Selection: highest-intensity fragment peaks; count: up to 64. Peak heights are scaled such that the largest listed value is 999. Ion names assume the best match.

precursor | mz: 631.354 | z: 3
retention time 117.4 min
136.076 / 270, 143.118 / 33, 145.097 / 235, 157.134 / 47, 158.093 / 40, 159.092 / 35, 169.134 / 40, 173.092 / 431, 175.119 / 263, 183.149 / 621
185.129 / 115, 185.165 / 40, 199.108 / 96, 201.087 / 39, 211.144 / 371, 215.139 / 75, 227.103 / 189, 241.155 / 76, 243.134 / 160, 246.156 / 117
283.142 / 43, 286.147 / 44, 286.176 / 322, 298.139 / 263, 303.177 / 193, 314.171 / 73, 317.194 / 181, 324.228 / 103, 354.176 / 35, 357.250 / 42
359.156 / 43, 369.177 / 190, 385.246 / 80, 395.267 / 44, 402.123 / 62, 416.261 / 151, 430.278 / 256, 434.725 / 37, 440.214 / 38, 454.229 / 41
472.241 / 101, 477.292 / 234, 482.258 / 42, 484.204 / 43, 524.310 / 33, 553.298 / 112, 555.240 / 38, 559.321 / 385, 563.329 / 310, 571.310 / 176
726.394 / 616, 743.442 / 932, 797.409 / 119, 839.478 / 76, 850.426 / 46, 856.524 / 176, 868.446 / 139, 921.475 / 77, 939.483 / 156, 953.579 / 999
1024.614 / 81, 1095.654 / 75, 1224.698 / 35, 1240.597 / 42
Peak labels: 175.119 = y1 +R, 246.156 = y2 +A, 317.194 = y3 +A, 430.278 = y4 +L, 559.321 = y5 +E, 743.442 = y7 +LA, 856.524 = y8 +I, 953.579 = y9 +P, 477.292 = y9^2, 1024.614 = y10 +A, 1095.654 = y11 +A, 1224.698 = y12 +E, 173.092 = b2 +TA, 286.176 = b3 +L, 385.246 = b4 +V, 571.310 = b6 +DA, 797.409 = b8 +PE, 868.446 = b9 +A, 939.483 = b10 +A, 158.093 = y1-NH3, 482.258 = b5-H2O, 553.298 = b6-H2O, 850.426 = b9-H2O, 921.475 = b10-H2O, 145.097 = a2, 357.250 = a4, 157.134 = internal AL-CO, 183.149 = internal PI-CO, 185.129 = internal AL, 199.108 = internal PE-CO, 201.087 = internal EA, 211.144 = internal PI, 215.139 = internal EL-CO, 227.103 = internal PE, 243.134 = internal EL, 298.139 = internal APE, 314.171 = internal LAE, 324.228 = internal PIL, 369.177 = internal APEA, 395.267 = internal APIL, 524.310 = internal PILAE
Proposed sequence: TALVDAPEAAPILAELAAR (confident)
Modified residues: none; Molecular formula: C84H142N22O27; Monoisotopic mass: 1891.0415 Da; Source protein: Hydroxyacylglutathione hydrolase (gloB, A1B8N5); Residues: 25-43; Species: Paracoccus denitrificans; Observed mass: 1891.040 Da; Stretches of unproven order: T1-A2, D5-A6, L13-A14

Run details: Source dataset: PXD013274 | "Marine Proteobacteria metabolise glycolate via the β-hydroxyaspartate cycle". Source organism: Paracoccus denitrificans PD1222. Experimental condition: strain: PD1222; material: cells; time: mid-exponential phase; extract: SDS lysate, tryptic peptides (SP3). enzyme=trypsin. What were the spectra measured on? Q Exactive.